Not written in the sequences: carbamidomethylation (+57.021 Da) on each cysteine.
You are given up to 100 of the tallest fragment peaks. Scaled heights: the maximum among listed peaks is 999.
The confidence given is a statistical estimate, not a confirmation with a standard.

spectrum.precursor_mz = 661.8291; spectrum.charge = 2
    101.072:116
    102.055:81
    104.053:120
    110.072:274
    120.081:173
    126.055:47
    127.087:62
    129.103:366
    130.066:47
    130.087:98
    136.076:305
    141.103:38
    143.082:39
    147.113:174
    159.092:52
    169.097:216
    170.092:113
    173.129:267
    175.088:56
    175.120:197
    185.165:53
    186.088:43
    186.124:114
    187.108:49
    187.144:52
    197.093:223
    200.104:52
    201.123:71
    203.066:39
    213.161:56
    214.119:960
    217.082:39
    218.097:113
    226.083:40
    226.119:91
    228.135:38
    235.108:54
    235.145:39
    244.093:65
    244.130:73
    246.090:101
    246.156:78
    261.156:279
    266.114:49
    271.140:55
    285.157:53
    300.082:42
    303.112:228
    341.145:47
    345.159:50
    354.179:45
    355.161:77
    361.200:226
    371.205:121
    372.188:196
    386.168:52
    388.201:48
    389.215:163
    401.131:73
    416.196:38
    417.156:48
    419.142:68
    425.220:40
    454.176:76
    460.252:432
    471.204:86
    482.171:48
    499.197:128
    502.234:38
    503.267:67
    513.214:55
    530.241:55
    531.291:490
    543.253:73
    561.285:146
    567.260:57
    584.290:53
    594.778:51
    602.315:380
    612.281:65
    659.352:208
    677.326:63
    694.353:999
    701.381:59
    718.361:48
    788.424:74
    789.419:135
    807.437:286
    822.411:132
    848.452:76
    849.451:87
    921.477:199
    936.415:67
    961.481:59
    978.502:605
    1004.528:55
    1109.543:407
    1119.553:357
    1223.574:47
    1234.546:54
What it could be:
1. VNMGNIYAAQNK | 99%
Calculated mass: 1321.6449 Da
Mass error: -0.9 ppm
Bond coverage: 10 of 11
Protein match: Intraflagellar transport protein IFT88, putative (Tb11.55.0006, Q386Y0)
Position in protein: 240-251
Species: Trypanosoma brucei
Measured neutral mass: 1321.644 Da
Peak annotations: immonium Q = 101.072 | immonium M = 104.053 | y1-H2O = 129.103 | y1-NH3 = 130.087 | immonium Y = 136.076 | int. AA = 143.082 | y1 = 147.113 | a2 = 186.124 | b2-NH3 = 197.093 | int. AQ = 200.104 | b2 = 214.119 | int. NM-CO = 218.097 | int. NI = 228.135 | int. YA = 235.108 | y2-NH3 = 244.130 | int. NM = 246.090 | y2 = 261.156 | int. AAQ = 271.140 | int. GNI = 285.157 | int. NMG = 303.112 | b3 = 345.159 | y3-H2O = 371.205 | y3-NH3 = 372.188 | y3 = 389.215 | int. MGNI = 416.196 | int. NMGN = 417.156 | y4 = 460.252 | b5-NH3 = 499.197 | y5 = 531.291 | b6-NH3 = 612.281 | y6-NH3 = 677.326 | y6 = 694.353 | y7 = 807.437 | y8 = 921.477 | y9-NH3 = 961.481 | y9 = 978.502 | y10 = 1109.543

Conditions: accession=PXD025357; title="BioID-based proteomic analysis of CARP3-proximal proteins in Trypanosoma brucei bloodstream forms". Organism of origin: Trypanosoma brucei. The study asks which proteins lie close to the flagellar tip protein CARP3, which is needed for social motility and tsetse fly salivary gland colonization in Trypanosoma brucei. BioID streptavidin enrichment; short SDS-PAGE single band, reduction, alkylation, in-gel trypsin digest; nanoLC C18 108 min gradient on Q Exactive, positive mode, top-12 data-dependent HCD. The sample: material: cells; time: bloodstream form. Digest: trypsin. For these measurements the instrument was Q Exactive. Fragment m/z values are singly charged equivalents where a charge could be assigned, and as recorded otherwise.